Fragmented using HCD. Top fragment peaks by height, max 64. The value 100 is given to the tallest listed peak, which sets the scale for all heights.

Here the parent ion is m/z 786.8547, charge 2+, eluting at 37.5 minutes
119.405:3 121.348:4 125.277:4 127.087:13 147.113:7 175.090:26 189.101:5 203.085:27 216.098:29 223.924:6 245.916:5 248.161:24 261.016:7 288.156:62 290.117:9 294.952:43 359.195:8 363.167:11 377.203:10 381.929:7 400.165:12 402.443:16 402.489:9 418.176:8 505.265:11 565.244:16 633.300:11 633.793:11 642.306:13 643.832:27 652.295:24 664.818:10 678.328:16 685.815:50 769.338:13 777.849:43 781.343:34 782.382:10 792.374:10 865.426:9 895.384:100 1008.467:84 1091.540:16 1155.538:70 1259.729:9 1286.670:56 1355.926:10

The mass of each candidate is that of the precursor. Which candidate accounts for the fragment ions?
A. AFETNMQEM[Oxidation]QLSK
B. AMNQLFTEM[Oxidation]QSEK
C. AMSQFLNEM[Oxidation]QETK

Choice C (AMSQFLNEM[Oxidation]QETK). Matched b and y ions per candidate: 1 for A, 3 for B and 17 for C.

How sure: 0.99
Matched peaks: 147.11 -> y1 | 175.09 -> a2 | 203.09 -> b2 | 216.10 -> internal-SQ | 248.16 -> y2 | 290.12 -> b3 | 359.20 -> y3-H2O | 363.17 -> internal-SQF | 377.20 -> y3 | 400.17 -> b4-H2O | 418.18 -> b4 | 505.27 -> y4 | 565.24 -> b5 | 633.30 -> y10-H2O++ | 633.79 -> y10-NH3++ | 642.31 -> y10++ | 652.30 -> y5 | 678.33 -> b6 | 685.82 -> y11++ | 777.85 -> precursor-H2O++ | 781.34 -> y6 | 792.37 -> b7 | 895.38 -> y7 | 1008.47 -> y8 | 1091.54 -> y9-CH4SO | 1155.54 -> y9